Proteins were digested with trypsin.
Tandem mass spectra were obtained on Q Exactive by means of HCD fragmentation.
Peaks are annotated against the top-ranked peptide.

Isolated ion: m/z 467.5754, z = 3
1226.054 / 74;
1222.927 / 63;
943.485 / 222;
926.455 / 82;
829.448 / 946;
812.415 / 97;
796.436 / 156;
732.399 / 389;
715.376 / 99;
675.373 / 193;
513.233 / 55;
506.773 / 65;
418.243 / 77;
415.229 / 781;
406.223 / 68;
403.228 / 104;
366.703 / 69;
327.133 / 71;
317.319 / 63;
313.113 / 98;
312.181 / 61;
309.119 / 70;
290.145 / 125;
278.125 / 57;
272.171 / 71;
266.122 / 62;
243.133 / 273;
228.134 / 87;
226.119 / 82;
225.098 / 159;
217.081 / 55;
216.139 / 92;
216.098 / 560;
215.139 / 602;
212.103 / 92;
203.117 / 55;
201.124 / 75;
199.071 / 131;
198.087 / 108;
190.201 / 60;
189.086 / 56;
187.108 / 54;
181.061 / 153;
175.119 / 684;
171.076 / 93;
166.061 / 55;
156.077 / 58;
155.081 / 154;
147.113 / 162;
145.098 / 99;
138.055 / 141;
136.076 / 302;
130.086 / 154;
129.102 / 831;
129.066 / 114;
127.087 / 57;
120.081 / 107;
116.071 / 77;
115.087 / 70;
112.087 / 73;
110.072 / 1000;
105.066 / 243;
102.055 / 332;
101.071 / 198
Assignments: 101.071 imm(Q); 102.055 imm(E); 112.087 imm(R-NH3); 175.119 y1; 212.103 int(PGG); 215.139 a2; 243.133 b2; 290.145 y2; 366.703 y7++; 406.223 y8-H2O++; 415.229 y8++; 418.243 y3; 675.373 y6; 715.376 y7-NH3; 732.399 y7; 812.415 y8-NH3; 829.448 y8; 926.455 y9-NH3; 943.485 y9
Best match: LESQNPGGSIKDR (almost certain, 99%)
Mods: none | Formula: C57H97N19O22 | Calculated monoisotopic mass: 1399.7056 Da | Intensity explained: 45% | Bonds covered: 8 of 12 | Precursor neutral mass: 1399.704 Da